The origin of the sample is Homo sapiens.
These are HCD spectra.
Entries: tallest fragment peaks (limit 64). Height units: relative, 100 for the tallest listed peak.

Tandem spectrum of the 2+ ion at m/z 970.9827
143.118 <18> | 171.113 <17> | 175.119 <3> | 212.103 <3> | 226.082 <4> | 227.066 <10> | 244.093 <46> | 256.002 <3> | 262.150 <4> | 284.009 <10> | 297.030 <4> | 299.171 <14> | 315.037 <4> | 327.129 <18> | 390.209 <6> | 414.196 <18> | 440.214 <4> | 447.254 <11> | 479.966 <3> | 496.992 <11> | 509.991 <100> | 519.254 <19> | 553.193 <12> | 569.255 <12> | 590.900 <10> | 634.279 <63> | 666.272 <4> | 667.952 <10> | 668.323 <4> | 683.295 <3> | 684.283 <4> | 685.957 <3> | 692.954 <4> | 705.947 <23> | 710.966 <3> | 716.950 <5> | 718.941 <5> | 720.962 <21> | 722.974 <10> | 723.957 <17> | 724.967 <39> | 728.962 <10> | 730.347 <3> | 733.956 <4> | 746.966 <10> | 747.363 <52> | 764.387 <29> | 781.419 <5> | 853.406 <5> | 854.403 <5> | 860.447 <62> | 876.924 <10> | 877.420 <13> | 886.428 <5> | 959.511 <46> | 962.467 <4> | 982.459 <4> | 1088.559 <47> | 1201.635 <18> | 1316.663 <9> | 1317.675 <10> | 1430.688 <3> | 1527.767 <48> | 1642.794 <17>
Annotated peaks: 175.119: y1, 262.150: y2, 390.209: y3, 519.254: y4, 634.279: y5, 747.363: y6, 860.447: y7, 959.511: y8, 1088.559: y9, 1201.635: y10, 1316.663: y11, 1527.767: y13, 764.387: y13++, 1642.794: y14, 171.113: b2, 299.171: b3, 414.196: b4, 853.406: b8, 982.459: b9, 876.924: y15-H2O++, 877.420: y15-NH3++, 143.118: a2, 962.467: prec-NH3++, 212.103: PN internal, 244.093: QD internal, 327.129: DPN internal, 440.214: VQDP internal, 569.255: PNDLE internal, 668.323: PNDLEV internal, 854.403: b8 isotope, 1317.675: y11 isotope
Peptide: AVQDPNDLEVLIDEQSR 0.99
Modified residues: none
Chemical formula: C81H133N23O32
Cleavages seen: 14 of 16
From protein: Melanoma-associated antigen E2 (MAGEE2, Q8TD90)
Location: 61-77
Measured neutral mass: 1939.951 Da